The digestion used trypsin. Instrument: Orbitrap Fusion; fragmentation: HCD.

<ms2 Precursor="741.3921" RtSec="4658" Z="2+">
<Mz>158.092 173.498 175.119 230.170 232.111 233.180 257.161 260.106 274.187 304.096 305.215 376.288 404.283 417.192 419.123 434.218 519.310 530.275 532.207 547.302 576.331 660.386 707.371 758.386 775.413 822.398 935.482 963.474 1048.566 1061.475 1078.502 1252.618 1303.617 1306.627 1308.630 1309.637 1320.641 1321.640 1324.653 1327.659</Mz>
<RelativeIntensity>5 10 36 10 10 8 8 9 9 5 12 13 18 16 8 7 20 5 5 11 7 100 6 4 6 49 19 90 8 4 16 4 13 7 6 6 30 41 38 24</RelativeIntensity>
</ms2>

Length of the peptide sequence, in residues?
10 amino acid residues.

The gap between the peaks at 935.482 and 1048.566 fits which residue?
A gap of 113.084 fits leucine or isoleucine (L/I), residue mass 113.084.

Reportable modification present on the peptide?
Yes, it is modified: a TMTpro tag on the N-terminus and carbamidomethylation on C8.

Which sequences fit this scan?
1) [TMTpro]-VDGMDILC[Carbamidomethyl]VR (prob. 99%)

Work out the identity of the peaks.
- y1, 175.119
- y2, 274.187
- y3, 434.218
- y4, 547.302
- y5, 660.386
- y6, 775.413
- y8, 963.474
- y9, 1078.502
- b1, 404.283
- b2, 519.310
- b3, 576.331
- b4, 707.371
- b5, 822.398
- b6, 935.482
- b7, 1048.566
- y1-NH3, 158.092
- y2-NH3, 257.161
- y3-NH3, 417.192
- y4-NH3, 530.275
- y6-NH3, 758.386
- y9-NH3, 1061.475
- a1, 376.288
- internal C[Carbamidomethyl]V-CO, 232.111
- internal C[Carbamidomethyl]V, 260.106
- internal DGM, 304.096
- internal DGMD, 419.123
- cleaved tag, 305.215

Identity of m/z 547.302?
The identity of the m/z 547.302 peak is y4: the last 4 residues (LCVR), charge 1+.

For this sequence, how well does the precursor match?
The error is -0.4 ppm relative to the theoretical m/z of 741.3924.